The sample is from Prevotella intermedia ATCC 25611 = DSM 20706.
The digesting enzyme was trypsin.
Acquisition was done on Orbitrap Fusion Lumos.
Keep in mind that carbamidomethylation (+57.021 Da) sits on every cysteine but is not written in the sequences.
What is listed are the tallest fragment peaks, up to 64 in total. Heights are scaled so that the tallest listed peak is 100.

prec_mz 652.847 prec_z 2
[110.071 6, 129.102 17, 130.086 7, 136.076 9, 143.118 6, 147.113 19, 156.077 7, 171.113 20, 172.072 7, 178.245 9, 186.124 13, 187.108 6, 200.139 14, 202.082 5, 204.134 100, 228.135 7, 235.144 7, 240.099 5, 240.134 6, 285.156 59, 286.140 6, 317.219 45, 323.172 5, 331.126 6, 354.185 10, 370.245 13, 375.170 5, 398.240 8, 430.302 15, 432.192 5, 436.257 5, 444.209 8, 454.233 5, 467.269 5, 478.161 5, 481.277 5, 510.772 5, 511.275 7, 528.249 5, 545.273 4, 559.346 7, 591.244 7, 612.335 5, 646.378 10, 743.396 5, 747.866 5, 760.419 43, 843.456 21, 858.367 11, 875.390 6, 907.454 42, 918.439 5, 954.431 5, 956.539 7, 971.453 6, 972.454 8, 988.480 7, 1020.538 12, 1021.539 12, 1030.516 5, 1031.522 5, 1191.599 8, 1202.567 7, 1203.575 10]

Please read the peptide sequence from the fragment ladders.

The 2+ precursor at m/z 652.847 corresponds to a neutral mass of 1303.679 Da.

Series: y; read from: C-terminus; start: water plus a proton (19.018):
y1 147.113: +128.095 = K
y2 204.134: +57.021 = G
y3 317.219: +113.085 = L/I
y4 430.302: +113.083 = L/I
y5 559.346: +129.044 = E
y6 646.378: +87.032 = S
y7 760.419: +114.041 = N
y8 907.454: +147.035 = M(+15.99)
y9 1020.538: +113.084 = L/I
y11 1191.599: +171.061 = a gap that could be G + N
The gap from the last y ion to the whole peptide (MH+) is 113.09, which corresponds to L/I

b series | from N-terminus | start H+ (1.007):
b2 171.113: +170.106 = a gap that could be A + V, or G + L/I
b3 285.156: +114.043 = N
b4 398.240: +113.084 = L/I
b5 545.273: +147.033 = M(+15.99)
b? 875.390: +330.117 = a stretch that the mass alone does not identify
b? 988.480: +113.090 = L/I
Delta mass, final b ion to full peptide (MH+ minus water): 298.20 = a stretch that the mass alone does not identify

The complement of y 1191.599 lies 57.02 from b 171.113: G

Matched to LGNLM(ox)NSEIIGK, 1303.681 Da calc. The steps do not tell L from I, so the letters chosen there are not shown by the ladders.

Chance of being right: 99%
Explained peaks:
y1-18 129.102
y1-17 130.086
a2 143.118
y1 147.113
b2 171.113
GN internal 172.072
y2-18 186.124
y2-17 187.108
NL-28 internal 200.139
NS internal 202.082
y2 204.134
NL internal 228.135
b3 285.156
y3 317.219
NSE internal 331.126
a4 370.245
NLM(ox) internal 375.170
b4 398.240
y4 430.302
GNLM(ox) internal 432.192
NSEI internal 444.209
y8^2 454.233
M(ox)NSE internal 478.161
b5-64 481.277
y9^2 510.772
b5-17 528.249
b5 545.273
y5 559.346
y6 646.378
y7-17 743.396
y7 760.419
y8-64 843.456
b8-17 858.367
b8 875.390
y8 907.454
y9-64 956.539
b9-17 971.453
b9 988.480
y9 1020.538
y9 13C 1021.539
y11 1191.599